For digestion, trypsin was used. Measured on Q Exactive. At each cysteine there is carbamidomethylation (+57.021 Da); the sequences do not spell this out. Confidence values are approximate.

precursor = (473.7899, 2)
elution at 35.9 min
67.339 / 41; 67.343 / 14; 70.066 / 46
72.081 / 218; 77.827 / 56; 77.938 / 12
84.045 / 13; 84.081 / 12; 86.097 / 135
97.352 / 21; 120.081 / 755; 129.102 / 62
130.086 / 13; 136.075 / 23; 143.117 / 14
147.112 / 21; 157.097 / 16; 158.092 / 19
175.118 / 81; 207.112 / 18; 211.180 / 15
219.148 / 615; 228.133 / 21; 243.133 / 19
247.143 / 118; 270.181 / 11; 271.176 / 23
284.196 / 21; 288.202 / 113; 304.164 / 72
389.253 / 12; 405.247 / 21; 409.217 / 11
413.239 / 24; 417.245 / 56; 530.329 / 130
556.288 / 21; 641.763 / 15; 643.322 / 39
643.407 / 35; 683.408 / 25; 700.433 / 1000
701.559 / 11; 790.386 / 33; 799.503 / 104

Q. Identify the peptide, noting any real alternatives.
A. FVGLLELR (high)

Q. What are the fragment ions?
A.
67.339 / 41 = unassigned; 67.343 / 14 = unassigned; 70.066 / 46 = unassigned
72.081 / 218 = Imm-V; 77.827 / 56 = unassigned; 77.938 / 12 = unassigned
84.045 / 13 = Imm-E-H2O; 84.081 / 12 = unassigned; 86.097 / 135 = Imm-L/I
97.352 / 21 = unassigned; 120.081 / 755 = Imm-F; 129.102 / 62 = int(VG-CO)
130.086 / 13 = unassigned; 136.075 / 23 = unassigned; 143.117 / 14 = unassigned
147.112 / 21 = unassigned; 157.097 / 16 = int(VG); 158.092 / 19 = y1-NH3
175.118 / 81 = y1; 207.112 / 18 = unassigned; 211.180 / 15 = unassigned
219.148 / 615 = a2; 228.133 / 21 = unassigned; 243.133 / 19 = int(LE)
247.143 / 118 = b2; 270.181 / 11 = int(VGL); 271.176 / 23 = y2-NH3
284.196 / 21 = int(GLL); 288.202 / 113 = y2; 304.164 / 72 = b3
389.253 / 12 = a4; 405.247 / 21 = unassigned; 409.217 / 11 = unassigned
413.239 / 24 = int(GLLE); 417.245 / 56 = b4; 530.329 / 130 = b5
556.288 / 21 = unassigned; 641.763 / 15 = unassigned; 643.322 / 39 = unassigned
643.407 / 35 = y5; 683.408 / 25 = y6-NH3; 700.433 / 1000 = y6
701.559 / 11 = unassigned; 790.386 / 33 = unassigned; 799.503 / 104 = y7

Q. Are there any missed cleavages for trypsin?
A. No site was missed.

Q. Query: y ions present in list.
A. y1, y2, y5, y6 and y7.